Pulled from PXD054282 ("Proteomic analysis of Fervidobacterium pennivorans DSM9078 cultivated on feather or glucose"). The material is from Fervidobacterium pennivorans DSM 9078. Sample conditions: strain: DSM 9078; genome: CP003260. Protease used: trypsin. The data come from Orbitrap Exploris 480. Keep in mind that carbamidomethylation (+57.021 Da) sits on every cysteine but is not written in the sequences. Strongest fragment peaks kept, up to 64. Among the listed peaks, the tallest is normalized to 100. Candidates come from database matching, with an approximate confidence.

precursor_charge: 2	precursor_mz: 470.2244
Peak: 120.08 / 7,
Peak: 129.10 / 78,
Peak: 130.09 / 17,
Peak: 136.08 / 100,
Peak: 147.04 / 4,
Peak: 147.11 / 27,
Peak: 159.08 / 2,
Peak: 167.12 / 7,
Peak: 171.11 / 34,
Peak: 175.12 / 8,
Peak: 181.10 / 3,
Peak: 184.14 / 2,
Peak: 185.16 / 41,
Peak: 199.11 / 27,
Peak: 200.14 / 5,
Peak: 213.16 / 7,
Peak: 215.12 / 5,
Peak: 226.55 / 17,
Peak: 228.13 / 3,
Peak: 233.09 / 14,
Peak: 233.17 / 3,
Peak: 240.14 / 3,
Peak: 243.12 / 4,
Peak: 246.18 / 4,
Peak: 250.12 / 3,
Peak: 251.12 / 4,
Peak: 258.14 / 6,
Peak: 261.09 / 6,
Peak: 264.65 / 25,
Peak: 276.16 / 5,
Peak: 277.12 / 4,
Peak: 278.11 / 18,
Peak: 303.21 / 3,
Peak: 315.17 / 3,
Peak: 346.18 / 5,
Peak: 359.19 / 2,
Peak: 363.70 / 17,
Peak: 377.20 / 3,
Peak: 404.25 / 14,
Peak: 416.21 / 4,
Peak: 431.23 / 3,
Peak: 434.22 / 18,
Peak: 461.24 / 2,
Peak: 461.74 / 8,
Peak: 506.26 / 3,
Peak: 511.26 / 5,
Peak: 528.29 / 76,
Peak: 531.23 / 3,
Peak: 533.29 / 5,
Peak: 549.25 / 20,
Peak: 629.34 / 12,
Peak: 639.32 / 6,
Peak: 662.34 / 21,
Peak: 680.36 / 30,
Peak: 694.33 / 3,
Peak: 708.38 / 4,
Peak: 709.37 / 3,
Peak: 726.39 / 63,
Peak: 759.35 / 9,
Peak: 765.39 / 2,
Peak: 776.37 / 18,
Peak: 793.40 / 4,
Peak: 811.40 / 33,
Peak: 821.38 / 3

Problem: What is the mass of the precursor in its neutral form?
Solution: Applying (m/z − 1.00728) × 2 yields 938.434 Da.

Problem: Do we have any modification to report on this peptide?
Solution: No modification to report.

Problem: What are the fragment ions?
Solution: {"129.10": "y1-H2O", "130.09": "y1-NH3", "136.08": "Y immonium", "147.11": "y1", "250.12": "a2", "258.14": "y2-H2O", "261.09": "b2-NH3", "276.16": "y2", "278.11": "b2", "359.19": "y3-H2O", "377.20": "y3", "416.21": "y4-H2O", "434.22": "y4", "549.25": "y5", "662.34": "y6", "759.35": "y7-NH3", "776.37": "y7"}

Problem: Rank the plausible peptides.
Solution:
#1 YNIDGTEK [very strong]

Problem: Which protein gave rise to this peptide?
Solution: Enolase (eno, H9UEN1), residues 257 to 264.

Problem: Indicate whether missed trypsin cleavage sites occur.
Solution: Missed sites: 0.